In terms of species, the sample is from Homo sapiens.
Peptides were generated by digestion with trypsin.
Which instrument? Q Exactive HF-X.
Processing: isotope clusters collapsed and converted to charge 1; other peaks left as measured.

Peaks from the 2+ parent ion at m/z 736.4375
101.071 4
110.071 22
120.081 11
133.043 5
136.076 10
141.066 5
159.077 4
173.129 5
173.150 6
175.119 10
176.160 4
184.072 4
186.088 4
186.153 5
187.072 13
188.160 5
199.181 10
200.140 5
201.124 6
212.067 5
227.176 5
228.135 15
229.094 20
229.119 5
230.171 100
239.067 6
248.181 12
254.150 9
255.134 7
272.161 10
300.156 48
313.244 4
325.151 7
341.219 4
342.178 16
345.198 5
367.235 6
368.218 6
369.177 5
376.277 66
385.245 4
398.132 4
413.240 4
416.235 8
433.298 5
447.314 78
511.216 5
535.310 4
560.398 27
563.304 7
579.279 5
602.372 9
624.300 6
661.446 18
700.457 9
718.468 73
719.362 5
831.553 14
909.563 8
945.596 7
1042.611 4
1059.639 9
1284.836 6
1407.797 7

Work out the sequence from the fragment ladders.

Neutral precursor mass: 1470.860 Da, from m/z 736.4375 at charge 2+.

Take water plus a proton (19.018) as the start and read the y series from the C-terminus:
y1 376.277: +357.259 = K(+229.16)
y2 447.314: +71.037 = A
y3 560.398: +113.084 = L/I
y4 661.446: +101.048 = T
y5 718.468: +57.022 = G
y6 831.553: +113.085 = L/I
y7 945.596: +114.043 = N
y8 1059.639: +114.043 = N
From the final y ion to the whole peptide (MH+): 412.23 = unidentified residues

From a start of one proton (1.007), the b ions read from the N-terminal end:
b 187.072: +186.065 = perhaps W, or A + D, or E + G (order unknown)
b 300.156: +113.084 = L/I
b 413.240: +113.084 = L/I

Reading, N- to C-terminus: (186.065 Da)LLNNLGTLAK(tmt) (unresolved stretches are given as masses). L = Leu or Ile.

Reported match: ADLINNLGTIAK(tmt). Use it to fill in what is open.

Gap 186.065 -> AD (186.064)
Total: 1470.861 Da calculated, 1470.860 Da from the precursor.

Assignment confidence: 99%
Interpreted peaks: 159.077 (a2); 187.072 (b2); 199.181 (internal-LI-CO); 200.140 (internal-IN-CO); 201.124 (internal-DL-CO); 227.176 (internal-LI); 228.135 (internal-IN); 229.094 (internal-NN); 229.119 (internal-DL); 230.171 (cleaved tag); 272.161 (a3); 300.156 (b3); 341.219 (internal-LIN); 342.178 (internal-INN); 376.277 (y1); 385.245 (a4); 413.240 (b4); 447.314 (y2); 560.398 (y3); 624.300 (b6-NH3); 661.446 (y4); 700.457 (y5-H2O); 718.468 (y5); 831.553 (y6); 945.596 (y7); 1042.611 (y8-NH3); 1059.639 (y8)